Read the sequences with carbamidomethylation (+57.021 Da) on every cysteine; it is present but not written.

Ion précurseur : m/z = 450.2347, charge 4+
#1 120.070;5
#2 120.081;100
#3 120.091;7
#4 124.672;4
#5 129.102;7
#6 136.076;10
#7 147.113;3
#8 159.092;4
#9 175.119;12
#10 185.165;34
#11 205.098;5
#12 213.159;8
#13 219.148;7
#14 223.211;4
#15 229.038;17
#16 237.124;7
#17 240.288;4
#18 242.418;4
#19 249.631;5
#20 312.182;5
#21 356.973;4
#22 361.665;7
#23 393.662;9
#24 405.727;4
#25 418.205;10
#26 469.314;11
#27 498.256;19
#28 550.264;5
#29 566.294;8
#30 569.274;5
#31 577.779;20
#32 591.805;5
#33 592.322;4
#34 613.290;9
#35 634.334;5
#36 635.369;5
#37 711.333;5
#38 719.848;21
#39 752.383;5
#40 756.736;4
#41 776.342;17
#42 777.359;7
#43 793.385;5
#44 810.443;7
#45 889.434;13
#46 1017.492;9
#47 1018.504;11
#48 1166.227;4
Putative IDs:
- IVFGNIHQIYDWHR (0.99)
Formula: C85H120N24O20; Calculated monoisotopic mass: 1796.9111 Da; Share of listed intensity explained: 67%; Backbone bonds with an ion: 10 of 13; Protein: Triple functional domain protein (TRIO, O75962); Protein positions: 2014-2027; Organism: Homo sapiens; Precursor neutral mass: 1796.910 Da; Order not shown by the fragments: I1-V2, G4-I6
Fragment assignments: 120.081 is Imm-F | 185.165 is a2+ | 719.848 is y11++ | 577.779 is y8++ | 498.256 is y3+ | 776.342 is y5+ | 889.434 is y6+ | 175.119 is y1+ | 1018.504 is y7+ isotope | 136.076 is Imm-Y | 418.205 is int VFGN | 613.290 is y4+ | 1017.492 is y7+ | 213.159 is b2+ | 793.385 is y12++ | 711.333 is y11-NH3++ | 569.274 is y8-NH3++ | 205.098 is y4+++ | 312.182 is y2+ | 249.631 is y3++ | 159.092 is Imm-W

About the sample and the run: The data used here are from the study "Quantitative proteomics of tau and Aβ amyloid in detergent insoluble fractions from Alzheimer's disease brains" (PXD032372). The sample material stems from Homo sapiens. Conditions of this sample: material: frontal cortex; clinical group: Alzheimer's disease. Proteolysis: trypsin. The spectra come from Orbitrap Eclipse, and fragmentation was by HCD.